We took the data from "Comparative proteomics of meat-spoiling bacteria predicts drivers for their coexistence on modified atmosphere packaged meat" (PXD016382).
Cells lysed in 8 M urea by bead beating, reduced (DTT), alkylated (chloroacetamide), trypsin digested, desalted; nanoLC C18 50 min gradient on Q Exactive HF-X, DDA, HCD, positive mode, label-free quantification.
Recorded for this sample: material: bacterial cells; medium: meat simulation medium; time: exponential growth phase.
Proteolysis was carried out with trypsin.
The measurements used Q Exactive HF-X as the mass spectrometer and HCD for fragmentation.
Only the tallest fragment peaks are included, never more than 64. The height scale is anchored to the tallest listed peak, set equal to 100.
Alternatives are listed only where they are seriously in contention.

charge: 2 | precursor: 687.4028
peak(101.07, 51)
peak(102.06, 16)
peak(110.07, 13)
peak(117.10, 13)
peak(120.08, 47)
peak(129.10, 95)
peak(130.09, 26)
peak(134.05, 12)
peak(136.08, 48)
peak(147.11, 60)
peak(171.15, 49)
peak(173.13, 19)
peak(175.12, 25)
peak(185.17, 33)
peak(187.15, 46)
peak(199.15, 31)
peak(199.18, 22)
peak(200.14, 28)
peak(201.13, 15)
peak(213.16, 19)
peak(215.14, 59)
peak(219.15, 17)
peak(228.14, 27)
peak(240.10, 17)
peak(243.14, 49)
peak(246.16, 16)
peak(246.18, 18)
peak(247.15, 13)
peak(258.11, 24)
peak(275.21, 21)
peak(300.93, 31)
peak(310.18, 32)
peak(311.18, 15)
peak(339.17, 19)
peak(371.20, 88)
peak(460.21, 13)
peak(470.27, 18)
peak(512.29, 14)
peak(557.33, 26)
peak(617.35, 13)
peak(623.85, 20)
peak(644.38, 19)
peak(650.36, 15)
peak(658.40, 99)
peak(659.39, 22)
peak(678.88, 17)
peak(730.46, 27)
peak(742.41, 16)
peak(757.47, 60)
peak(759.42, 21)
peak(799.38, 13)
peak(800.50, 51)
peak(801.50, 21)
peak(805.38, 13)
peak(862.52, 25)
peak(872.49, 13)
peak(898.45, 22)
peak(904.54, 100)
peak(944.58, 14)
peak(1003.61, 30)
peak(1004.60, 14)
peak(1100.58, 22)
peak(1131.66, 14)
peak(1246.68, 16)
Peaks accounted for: 147.11 (y1 +K), 246.18 (y2 +V), 658.40 (y7), 757.47 (y8 +V), 904.54 (y9 +F), 1003.61 (y10 +V), 1131.66 (y11 +Q), 243.14 (b2 +IE), 371.20 (b3 +Q), 470.27 (b4 +V), 129.10 (y1-H2O), 130.09 (y1-NH3), 215.14 (a2), 678.88 (parent-NH3^2+), 101.07 (imm. Q), 102.06 (imm. E), 120.08 (imm. F)
Rank 1: IEQVFVGGQAVVK
Reliability: very strong
Calculated mass: 1372.7715 Da | Intensity explained: 45% | Backbone bonds with an ion: 7 of 12 | Species: Carnobacterium maltaromaticum | Neutral mass: 1372.791 Da | Order not shown by the fragments: I1-E2, G7-V11